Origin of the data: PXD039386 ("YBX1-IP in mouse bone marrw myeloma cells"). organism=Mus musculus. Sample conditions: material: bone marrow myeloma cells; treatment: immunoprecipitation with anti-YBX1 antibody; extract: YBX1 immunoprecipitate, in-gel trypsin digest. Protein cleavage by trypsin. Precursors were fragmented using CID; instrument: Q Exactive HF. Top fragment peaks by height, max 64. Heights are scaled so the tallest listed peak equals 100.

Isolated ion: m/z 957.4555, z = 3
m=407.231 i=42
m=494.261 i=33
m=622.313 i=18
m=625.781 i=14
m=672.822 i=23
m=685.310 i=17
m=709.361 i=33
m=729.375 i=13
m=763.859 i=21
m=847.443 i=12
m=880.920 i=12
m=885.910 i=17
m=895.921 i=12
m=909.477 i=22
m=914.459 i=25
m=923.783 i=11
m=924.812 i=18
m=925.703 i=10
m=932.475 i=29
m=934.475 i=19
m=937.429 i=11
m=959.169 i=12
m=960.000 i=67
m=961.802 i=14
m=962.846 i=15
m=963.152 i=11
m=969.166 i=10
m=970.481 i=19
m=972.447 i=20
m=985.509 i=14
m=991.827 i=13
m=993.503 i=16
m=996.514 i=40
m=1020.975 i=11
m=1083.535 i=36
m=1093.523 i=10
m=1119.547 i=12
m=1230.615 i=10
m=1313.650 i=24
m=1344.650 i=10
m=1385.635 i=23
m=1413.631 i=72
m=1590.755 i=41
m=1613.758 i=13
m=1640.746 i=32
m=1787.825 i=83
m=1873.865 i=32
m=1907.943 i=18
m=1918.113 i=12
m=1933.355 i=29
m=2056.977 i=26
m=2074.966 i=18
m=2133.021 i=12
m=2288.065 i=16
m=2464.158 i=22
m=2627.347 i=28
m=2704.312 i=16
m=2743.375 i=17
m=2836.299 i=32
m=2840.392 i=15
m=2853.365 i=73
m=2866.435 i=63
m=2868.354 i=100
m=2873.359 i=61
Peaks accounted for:
y3: 407.23
y4: 494.26
y6: 622.31
y7: 709.36
y9: 909.48
y10: 996.51
y11: 1083.54
y12: 1230.62
y13: 1344.65
y13++: 672.82
y14++: 729.38
b8: 934.48
b11++: 625.78
b12: 1413.63
b13++: 763.86
b14: 1640.75
b15: 1787.83
b18: 2074.97
b23: 2464.16
b15-NH3++: 885.91
b17-H2O++: 972.45
b18-H2O: 2056.98
b21-H2O: 2288.07
a12: 1385.64
Best hit: DLPH(cam)SLVDSDNYLNFSSLSSGASPYK [uncertain]; alternatively D(cam)LPHSLVDSDNYLNFSSLSSGASPYK [outside chance]; alternatively DLPHSLVD(cam)SDNYLNFSSLSSGASPYK [outside chance]
Positional isomers that this scan does not fully resolve.